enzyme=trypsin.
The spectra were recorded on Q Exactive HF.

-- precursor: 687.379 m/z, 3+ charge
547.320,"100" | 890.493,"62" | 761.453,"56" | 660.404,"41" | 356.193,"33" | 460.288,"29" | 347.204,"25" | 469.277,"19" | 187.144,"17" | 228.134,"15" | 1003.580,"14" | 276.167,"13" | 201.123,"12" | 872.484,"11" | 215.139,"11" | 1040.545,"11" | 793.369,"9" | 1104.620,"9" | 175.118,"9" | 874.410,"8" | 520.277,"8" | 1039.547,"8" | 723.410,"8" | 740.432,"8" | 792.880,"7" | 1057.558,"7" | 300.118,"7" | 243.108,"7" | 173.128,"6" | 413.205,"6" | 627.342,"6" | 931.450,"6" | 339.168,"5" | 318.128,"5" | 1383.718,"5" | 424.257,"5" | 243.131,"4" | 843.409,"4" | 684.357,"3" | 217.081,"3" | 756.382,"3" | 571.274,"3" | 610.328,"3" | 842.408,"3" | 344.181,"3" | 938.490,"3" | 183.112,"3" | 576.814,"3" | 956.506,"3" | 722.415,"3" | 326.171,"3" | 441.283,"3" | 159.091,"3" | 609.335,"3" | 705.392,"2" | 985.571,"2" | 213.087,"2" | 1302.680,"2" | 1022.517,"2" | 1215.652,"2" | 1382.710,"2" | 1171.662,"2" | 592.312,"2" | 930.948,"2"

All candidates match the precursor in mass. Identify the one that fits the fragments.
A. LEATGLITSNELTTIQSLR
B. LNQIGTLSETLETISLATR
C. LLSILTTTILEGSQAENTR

B, i.e. LNQIGTLSETLETISLATR. In terms of matched b and y ions, the counts are 2 for A, 17 for B and 2 for C.

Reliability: high, 99%
Ions assigned: int. LS-CO at 173.128 | y1 at 175.118 | int. LS-H2O at 183.112 | int. TL-CO at 187.144 | int. LS at 201.123 | int. TL at 215.139 | int. SE at 217.081 | b2 at 228.134 | int. NQ at 243.108 | y2 at 276.167 | int. SET-H2O at 300.118 | int. SET at 318.128 | int. ETL-H2O at 326.171 | b3-NH3 at 339.168 | int. ETL at 344.181 | y3 at 347.204 | b3 at 356.193 | a4 at 441.283 | y4 at 460.288 | b4 at 469.277 | y5 at 547.320 | b6-H2O at 609.335 | b6 at 627.342 | y6 at 660.404 | b7-H2O at 722.415 | b7-NH3 at 723.410 | b7 at 740.432 | y7 at 761.453 | y8-H2O at 872.484 | y8 at 890.493 | b9-H2O at 938.490 | b9 at 956.506 | y9-H2O at 985.571 | y9 at 1003.580 | b10-H2O at 1039.547 | b10 at 1057.558 | y10 at 1104.620 | y11-H2O at 1215.652 | y12-H2O at 1302.680 | b13-H2O at 1382.710